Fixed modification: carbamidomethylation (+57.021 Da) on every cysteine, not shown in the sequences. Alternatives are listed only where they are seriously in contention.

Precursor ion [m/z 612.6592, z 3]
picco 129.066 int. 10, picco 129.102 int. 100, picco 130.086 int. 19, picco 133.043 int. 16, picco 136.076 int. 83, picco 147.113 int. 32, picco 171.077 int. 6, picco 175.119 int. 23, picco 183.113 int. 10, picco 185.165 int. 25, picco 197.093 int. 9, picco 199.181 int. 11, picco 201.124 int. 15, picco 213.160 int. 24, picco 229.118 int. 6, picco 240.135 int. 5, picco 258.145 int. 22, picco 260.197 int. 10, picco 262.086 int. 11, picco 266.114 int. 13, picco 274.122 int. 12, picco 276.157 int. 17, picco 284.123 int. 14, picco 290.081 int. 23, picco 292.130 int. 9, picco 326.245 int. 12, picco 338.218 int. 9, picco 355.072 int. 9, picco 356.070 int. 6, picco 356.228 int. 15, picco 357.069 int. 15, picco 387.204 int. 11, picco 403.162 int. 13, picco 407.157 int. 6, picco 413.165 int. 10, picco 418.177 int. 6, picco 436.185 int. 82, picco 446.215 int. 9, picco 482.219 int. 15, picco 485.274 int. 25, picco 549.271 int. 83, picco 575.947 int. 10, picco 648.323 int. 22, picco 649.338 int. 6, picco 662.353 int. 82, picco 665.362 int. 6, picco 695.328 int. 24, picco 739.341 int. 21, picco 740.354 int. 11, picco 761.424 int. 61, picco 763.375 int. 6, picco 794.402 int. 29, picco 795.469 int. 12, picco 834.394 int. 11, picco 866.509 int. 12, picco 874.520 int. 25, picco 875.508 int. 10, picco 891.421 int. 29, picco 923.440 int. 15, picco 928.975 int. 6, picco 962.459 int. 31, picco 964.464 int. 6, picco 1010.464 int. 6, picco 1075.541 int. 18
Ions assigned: y1-H2O (129.102) | Y immonium (136.076) | y4 (549.271) | y3 (436.185) | y5 (662.353) | y6 (761.424) | y1 (147.113) | b9 (962.459) | b8 (891.421) | b5 (485.274) | internal LV-CO (185.165) | internal LV (213.160) | internal CE (290.081) | y2-H2O (258.145) | y1-NH3 (130.086) | b10 (1075.541) | y2 (276.157) | C(cam) immonium (133.043) | b4 (356.228) | internal VE-CO (201.124) | internal LCE (403.162) | internal LC (274.122) | internal LVL (326.245) | internal LLC (387.204) | internal CE-CO (262.086) | b2 (129.066) | b4-H2O (338.218) | b8^2 (446.215) | internal YQ (292.130) | internal YQD (407.157) | y3-H2O (418.177) | internal VE (229.118) | b3-NH3 (240.135)
Candidate: GAKVEYQDALVLLCEK (99%)
PTMs: only the fixed ones | Theoretical neutral mass: 1834.9499 Da | Share of listed intensity explained: 71% | Bond coverage: 11 of 15 | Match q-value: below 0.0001 | Taxon: Dreissena polymorpha | Measured neutral mass: 1834.956 Da | Order not fixed by the main ion series: G1-A2, K3-V4, Y6-D8

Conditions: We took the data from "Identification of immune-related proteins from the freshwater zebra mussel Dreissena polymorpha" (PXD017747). The sample was prepared from Dreissena polymorpha. For digestion, trypsin was used. Acquisition instrument: Q Exactive HF.